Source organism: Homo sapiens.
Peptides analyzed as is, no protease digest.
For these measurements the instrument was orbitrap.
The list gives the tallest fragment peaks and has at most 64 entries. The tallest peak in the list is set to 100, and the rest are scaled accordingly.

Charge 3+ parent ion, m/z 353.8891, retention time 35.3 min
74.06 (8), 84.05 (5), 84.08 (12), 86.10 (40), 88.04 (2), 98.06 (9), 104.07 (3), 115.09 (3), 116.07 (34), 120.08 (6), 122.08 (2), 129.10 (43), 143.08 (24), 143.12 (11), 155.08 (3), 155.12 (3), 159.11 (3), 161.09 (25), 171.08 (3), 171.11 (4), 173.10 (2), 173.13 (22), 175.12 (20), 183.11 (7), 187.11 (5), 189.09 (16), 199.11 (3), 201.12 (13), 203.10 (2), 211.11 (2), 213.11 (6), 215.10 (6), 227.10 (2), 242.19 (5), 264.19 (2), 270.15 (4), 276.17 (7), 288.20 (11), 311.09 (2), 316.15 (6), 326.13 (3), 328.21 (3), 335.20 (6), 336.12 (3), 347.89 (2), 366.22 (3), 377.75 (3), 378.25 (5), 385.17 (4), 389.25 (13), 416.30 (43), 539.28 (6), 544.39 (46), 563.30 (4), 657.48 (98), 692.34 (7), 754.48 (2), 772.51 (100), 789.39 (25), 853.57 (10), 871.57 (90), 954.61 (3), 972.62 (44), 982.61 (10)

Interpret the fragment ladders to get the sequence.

The precursor's neutral mass is 1058.645 Da, given m/z 353.8891 and charge 3+.

Here is the y series, read from the C-terminus and starting from water plus a proton (19.018):
y1 175.12: +156.10 = R
y2 288.20: +113.08 = L/I
y3 416.30: +128.10 = K
y4 544.39: +128.09 = K
y5 657.48: +113.09 = L/I
y6 772.51: +115.03 = D
y7 871.57: +99.06 = V
y8 972.62: +101.05 = T
Step from the final y ion to the whole peptide (MH+): 87.03 = S

Match = STVDLKKLR, mass (calc.) = 1058.645 Da. Caveat: nothing in these steps tells L from I.

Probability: 0.99
Annotation:
772.51,y6
657.48,y5
871.57,y7
544.39,y4
972.62,y8
416.30,y3
86.10,immonium L/I
161.09,a2
173.13,internal TV-28
175.12,y1
189.09,b2
201.12,internal TV
84.08,immonium K-17
288.20,y2
853.57,y7-18
74.06,immonium T
183.11,internal TV-18
215.10,internal VD
316.15,internal TVD
187.11,internal VD-28
378.25,y6-17^2+
242.19,internal LK
385.17,b4-18
270.15,b3-18
171.08,b2-18
954.61,y8-18
377.75,y6-18^2+
264.19,y4-17^2+
347.89,parent-18^3+
88.04,immonium D